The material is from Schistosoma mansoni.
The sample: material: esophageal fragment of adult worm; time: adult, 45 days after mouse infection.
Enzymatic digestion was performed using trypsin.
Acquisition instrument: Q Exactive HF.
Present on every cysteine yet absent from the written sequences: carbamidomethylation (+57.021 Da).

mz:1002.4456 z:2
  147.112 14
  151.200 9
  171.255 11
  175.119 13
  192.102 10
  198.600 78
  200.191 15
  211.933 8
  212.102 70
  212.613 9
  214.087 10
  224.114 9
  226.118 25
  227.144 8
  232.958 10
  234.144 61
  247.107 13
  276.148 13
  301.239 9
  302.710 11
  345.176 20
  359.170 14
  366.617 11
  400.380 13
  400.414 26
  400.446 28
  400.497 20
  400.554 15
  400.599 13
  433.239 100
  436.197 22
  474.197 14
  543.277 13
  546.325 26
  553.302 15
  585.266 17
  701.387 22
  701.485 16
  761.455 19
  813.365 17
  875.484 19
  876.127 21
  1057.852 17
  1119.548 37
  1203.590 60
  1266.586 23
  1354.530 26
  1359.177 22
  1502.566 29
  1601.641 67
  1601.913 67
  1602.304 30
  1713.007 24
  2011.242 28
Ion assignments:
* 147.112 = y1+
* 234.144 = y2+
* 247.107 = b2-H2O+
* 345.176 = y3-NH3+
* 359.170 = internal-PNF
* 433.239 = y4+
* 474.197 = internal-DPNF
* 546.325 = y5+
* 875.484 = y8+
* 1119.548 = y10+
* 1266.586 = y11+
Best match: YTDPNFM[+15.9949]EDDTLLAQSK (confidence 90%)
Mods: oxidation on M7; Elemental formula: C86H130N20O33S; Theoretical neutral mass: 2002.8830 Da; Matched intensity: 26%; Bond coverage: 7 of 16; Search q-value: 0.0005; Taxon: Schistosoma mansoni; Observed mass: 2002.877 Da; Residues the ladder does not order: Y1-F6, E8-D9, D10-L12, A14-Q15